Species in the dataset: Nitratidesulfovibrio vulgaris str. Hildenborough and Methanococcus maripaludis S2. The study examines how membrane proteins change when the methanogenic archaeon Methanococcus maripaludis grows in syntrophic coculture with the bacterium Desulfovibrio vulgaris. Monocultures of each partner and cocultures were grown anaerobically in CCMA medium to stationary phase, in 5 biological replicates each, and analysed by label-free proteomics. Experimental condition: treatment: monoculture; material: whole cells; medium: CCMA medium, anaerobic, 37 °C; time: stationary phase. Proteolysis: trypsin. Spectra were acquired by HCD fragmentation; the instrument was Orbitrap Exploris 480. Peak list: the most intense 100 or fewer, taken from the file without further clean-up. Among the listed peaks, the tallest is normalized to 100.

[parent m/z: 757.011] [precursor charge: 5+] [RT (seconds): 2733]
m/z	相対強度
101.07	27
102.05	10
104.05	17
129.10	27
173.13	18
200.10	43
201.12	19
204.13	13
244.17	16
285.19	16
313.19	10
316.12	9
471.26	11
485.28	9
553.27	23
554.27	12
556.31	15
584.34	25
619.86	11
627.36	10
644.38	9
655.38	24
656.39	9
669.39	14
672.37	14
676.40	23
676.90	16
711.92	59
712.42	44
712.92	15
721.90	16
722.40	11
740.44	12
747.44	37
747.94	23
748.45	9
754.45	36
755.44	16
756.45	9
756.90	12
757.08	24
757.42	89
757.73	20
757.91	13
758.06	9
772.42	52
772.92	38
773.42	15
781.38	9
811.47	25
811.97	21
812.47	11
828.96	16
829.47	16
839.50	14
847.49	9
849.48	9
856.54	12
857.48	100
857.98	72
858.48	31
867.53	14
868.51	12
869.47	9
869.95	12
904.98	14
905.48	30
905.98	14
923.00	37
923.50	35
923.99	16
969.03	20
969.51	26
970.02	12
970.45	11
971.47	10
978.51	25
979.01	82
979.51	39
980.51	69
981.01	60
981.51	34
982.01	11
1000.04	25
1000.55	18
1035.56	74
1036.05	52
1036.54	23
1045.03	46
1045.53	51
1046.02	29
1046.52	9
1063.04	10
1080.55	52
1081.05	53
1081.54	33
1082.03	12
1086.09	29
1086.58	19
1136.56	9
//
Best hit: GKDVAIAVIAKGDLAAQAEDMGLTVIRQEELEELGK
Match probability: 99%
Modified residues: none
Chemical formula: C163H278N44O56S
Bonds covered: 19 of 35
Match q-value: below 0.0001
From protein: Large ribosomal subunit protein uL1 (rpl1, Q6M0L0)
Observed mass: 3780.019 Da
Residues the ladder does not order: G1-A5, A10-D13, I26-L34, G35-K36
Peaks accounted for: 204.13 y2, 672.37 y11^2+, 721.90 y12^2+, 772.42 y13^2+, 828.96 y14^2+, 857.48 y15^2+, 923.00 y16^2+, 980.51 y17^2+, 1045.03 y18^2+, 1080.55 y19^2+, 471.26 b5, 584.34 b6, 655.38 b7, 754.45 b8, 867.53 b9, 619.86 b13^2+, 676.40 b14^2+, 711.92 b15^2+, 747.44 b16^2+, 811.47 b17^2+, 969.03 b20^2+, 1063.04 b22^2+, 129.10 y1-H2O, 173.13 internal-TV-CO, 201.12 internal-TV, 316.12 internal-AED, 101.07 immonium Q, 102.05 immonium E, 104.05 immonium M, 676.90 b14^2+ 13C, 712.42 b15^2+ 13C, 712.92 b15^2+ 13C2, 722.40 y12^2+ 13C, 747.94 b16^2+ 13C, 748.45 b16^2+ 13C2, 772.92 y13^2+ 13C, 773.42 y13^2+ 13C2, 811.97 b17^2+ 13C, 812.47 b17^2+ 13C2, 829.47 y14^2+ 13C, 857.98 y15^2+ 13C, 858.48 y15^2+ 13C2, 923.50 y16^2+ 13C, 981.01 y17^2+ 13C, 981.51 y17^2+ 13C2, 982.01 y17^2+ 13C3, 1045.53 y18^2+ 13C, 1046.02 y18^2+ 13C2, 1046.52 y18^2+ 13C3, 1081.05 y19^2+ 13C, 1081.54 y19^2+ 13C2
Likely also present: GAAIFAVLKGALDAGMDIPHGDK (3+), giving 200.10 b3, 313.19 b4, 553.27 y5, 781.38 y7